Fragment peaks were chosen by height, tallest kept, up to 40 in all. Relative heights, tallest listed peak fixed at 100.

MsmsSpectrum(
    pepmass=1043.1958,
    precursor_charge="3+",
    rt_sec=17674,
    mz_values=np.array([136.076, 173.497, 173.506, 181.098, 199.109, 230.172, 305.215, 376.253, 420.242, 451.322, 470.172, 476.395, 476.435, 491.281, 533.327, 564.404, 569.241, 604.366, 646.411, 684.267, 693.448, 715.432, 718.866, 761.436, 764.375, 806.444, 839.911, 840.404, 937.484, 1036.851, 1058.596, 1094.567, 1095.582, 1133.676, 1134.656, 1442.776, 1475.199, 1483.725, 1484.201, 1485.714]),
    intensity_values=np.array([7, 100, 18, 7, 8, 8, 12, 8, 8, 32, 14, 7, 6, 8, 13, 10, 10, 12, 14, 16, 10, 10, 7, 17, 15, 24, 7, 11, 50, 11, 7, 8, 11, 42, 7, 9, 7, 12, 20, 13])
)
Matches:
1. [TMTpro]-DILC[Carbamidomethyl]MPPC[Carbamidomethyl]DVDSTSVPTLEELK[TMTpro] [strong]
Mods: a TMTpro tag on the N-terminus, carbamidomethylation on C4, carbamidomethylation on C8 and a TMTpro tag on K22 | Elemental formula: C122[13C]14H225N27[15N]4O45S3 | Calculated monoisotopic mass: 3126.5784 Da | Precursor mass error: -4.1 ppm | Bond coverage: 9 of 21 | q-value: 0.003 | From protein: Protein regulator of cytokinesis 1 (Prc1, Q99K43) | Residues: 133-154 | Species: Mus musculus | Measured neutral mass: 3126.566 Da | Residues the ladder does not order: P6-V15, P16-E19
Ion assignments: 305.215 = whole tag, 420.242 = b1, 451.322 = y1, 470.172 = int(PPC[Carbamidomethyl]D), 533.327 = b2, 564.404 = y2, 569.241 = int(PPC[Carbamidomethyl]DV), 646.411 = b3, 684.267 = int(PPC[Carbamidomethyl]DVD), 693.448 = y3, 806.444 = b4, 937.484 = b5, 1133.676 = y7

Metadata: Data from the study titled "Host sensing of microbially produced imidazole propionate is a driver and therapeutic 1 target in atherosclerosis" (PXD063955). Taxon: Mus musculus. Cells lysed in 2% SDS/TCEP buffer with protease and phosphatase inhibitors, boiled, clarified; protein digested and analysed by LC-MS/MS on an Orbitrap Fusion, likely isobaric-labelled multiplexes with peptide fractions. The digesting enzyme was trypsin. Spectra were recorded on Orbitrap Fusion using HCD fragmentation.